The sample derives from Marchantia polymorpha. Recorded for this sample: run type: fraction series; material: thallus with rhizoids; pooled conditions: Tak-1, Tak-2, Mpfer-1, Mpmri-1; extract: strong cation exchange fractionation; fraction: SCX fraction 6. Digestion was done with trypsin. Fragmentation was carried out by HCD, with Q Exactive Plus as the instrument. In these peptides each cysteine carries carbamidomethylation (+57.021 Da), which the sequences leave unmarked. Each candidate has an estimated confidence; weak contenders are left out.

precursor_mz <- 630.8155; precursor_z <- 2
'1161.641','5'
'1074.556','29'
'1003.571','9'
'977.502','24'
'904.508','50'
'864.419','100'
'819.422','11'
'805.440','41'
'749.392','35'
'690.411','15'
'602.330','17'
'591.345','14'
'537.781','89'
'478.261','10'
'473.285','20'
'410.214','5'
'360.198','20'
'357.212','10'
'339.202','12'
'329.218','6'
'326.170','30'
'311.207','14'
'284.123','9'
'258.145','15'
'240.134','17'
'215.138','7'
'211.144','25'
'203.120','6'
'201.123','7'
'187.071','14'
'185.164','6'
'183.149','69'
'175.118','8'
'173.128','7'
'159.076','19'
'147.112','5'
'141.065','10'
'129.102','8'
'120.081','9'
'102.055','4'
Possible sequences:
#1 GEPIDFELGAGR - 99%
Chemical formula: C55H85N15O19
Theoretical neutral mass: 1259.6146 Da
Matched intensity: 62%
Protein's organism: Marchantia polymorpha
Measured neutral mass: 1259.616 Da
Residues the ladder does not order: G1-E2, F6-E7, G9-G11
Peak identities:
E immonium: 102.055
F immonium: 120.081
a2: 159.076
y1: 175.118
internal PI-CO: 183.149
b2: 187.071
internal PI: 211.144
b3: 284.123
internal PID: 326.170
y4: 360.198
y5: 473.285
y10(2+): 537.781
y7: 749.392
y8: 864.419
y9: 977.502
y10: 1074.556